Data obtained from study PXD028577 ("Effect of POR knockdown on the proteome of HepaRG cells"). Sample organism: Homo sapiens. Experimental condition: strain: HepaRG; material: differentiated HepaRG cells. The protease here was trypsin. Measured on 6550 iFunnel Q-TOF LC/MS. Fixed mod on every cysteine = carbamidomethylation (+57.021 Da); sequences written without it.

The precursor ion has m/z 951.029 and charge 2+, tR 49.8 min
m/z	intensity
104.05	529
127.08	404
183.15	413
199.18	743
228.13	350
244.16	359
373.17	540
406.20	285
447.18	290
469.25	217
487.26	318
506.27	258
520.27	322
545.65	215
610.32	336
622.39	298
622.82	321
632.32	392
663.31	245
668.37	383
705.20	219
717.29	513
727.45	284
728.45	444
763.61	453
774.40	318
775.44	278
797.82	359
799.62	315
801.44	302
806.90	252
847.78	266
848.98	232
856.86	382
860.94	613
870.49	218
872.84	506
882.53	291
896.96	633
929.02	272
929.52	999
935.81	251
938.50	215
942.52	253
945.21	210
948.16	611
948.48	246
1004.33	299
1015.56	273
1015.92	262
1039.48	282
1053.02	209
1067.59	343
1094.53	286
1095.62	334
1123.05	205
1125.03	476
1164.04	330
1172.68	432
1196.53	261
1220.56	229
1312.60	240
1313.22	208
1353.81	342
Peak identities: {"775.44": "b7", "942.52": "p-17(2+)"}
Sequences that fit: {"KFSLDALITHVLPFEK(carb)": 0.30, "LASMLETLRERQGGLAR": 0.20, "K(carb)FSLDALITHVLPFEK": 0.05, "another sequence or form": 0.45}